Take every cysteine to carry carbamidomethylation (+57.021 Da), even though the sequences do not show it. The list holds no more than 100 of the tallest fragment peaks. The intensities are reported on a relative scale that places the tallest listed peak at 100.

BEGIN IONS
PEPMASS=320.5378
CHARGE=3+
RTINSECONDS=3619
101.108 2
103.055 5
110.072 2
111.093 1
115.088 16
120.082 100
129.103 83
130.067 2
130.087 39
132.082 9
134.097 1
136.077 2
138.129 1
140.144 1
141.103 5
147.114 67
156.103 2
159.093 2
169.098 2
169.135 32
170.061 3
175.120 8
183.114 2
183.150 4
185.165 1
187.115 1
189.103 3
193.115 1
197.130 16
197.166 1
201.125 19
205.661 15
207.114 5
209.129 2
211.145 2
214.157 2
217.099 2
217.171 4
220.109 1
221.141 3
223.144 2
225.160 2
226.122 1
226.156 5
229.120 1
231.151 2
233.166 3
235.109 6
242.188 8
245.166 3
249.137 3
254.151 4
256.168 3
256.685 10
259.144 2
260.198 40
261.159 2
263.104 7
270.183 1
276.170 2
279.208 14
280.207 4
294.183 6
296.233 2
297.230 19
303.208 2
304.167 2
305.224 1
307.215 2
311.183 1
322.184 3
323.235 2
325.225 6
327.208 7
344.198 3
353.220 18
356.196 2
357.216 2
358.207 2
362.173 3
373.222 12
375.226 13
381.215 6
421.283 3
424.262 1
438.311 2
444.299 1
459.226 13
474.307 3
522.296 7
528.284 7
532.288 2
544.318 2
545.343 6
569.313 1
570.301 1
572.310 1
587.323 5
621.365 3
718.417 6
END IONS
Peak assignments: 147.114 y1 +K, 260.198 y2 +I, 375.226 y3 +D, 522.296 y4 +F, 621.365 y5 +V, 311.183 y5++, 718.417 y6 +P, 242.188 b2 +LK, 438.311 b4 +PV, 129.103 y1-H2O, 130.087 y1-NH3, 357.216 y3-H2O, 225.160 b2-NH3, 421.283 b4-NH3, 211.145 b4-NH3++, 325.225 int. KPV, 344.198 int. PVF, 362.173 int. VFD, 459.226 int. PVFD, 572.310 int. PVFDI, 101.108 immonium K, 120.082 immonium F
Top hit: LKPVFDIK - secure
Mods: none
Precursor error: +6.7 ppm
Matched intensity: 53%
Protein: Eukaryotic translation initiation factor 5B (FUN12, Q5A782)
Position in protein: 1010-1017
Taxon: Candida albicans
Neutral mass: 958.592 Da
Residues whose order the peaks leave open: L1-K2

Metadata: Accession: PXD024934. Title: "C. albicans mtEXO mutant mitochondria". In terms of species, the sample is from Candida albicans. Protein digestion was performed with trypsin. Acquisition: HCD on LTQ Orbitrap Elite.